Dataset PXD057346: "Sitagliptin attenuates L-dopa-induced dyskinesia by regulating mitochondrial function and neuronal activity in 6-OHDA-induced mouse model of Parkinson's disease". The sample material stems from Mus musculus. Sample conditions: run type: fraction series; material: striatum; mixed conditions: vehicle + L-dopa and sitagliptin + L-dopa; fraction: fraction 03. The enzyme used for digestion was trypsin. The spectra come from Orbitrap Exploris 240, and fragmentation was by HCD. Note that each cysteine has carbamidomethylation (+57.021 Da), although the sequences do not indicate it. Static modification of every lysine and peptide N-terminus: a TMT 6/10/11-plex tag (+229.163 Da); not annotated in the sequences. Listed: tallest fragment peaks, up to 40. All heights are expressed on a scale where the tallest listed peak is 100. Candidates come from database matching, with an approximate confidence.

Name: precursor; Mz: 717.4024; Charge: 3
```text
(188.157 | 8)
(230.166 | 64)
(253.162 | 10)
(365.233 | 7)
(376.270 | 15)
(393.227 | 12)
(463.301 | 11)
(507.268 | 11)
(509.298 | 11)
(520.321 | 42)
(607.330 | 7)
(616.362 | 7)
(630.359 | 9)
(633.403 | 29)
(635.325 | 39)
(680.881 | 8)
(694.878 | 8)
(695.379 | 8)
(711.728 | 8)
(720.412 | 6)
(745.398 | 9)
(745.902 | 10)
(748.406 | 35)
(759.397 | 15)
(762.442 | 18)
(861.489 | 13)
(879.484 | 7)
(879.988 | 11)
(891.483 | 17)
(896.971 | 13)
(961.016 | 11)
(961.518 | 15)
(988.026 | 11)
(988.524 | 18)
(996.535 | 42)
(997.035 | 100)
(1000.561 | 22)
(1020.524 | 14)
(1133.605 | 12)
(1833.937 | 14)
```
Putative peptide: YNQILRIEEELGSK
Confidence: secure
Molecular formula: C90[13C]8H162N22[15N]2O29 | Calculated mass: 2149.2149 Da | Intensity explained: 62% | Bonds covered: 13 of 13 | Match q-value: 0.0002 | Precursor neutral mass: 2149.185 Da
Peaks accounted for: 230.17 (cleaved tag), 365.23 (a1), 376.27 (y1), 393.23 (b1), 463.30 (y2), 507.27 (b2), 509.30 (b6^2+), 520.32 (y3), 607.33 (a3), 630.36 (b8^2+), 633.40 (y4), 635.33 (b3), 694.88 (b9^2+), 695.38 (b9^2+ iso1), 711.73 (parent-NH3^3+), 720.41 (a4), 748.41 (b4), 759.40 (b10^2+), 762.44 (y5), 861.49 (b5), 879.48 (y13^2+), 879.99 (y13^2+ iso1), 891.48 (y6), 1000.56 (b6-NH3), 1020.52 (y7), 1133.61 (y8)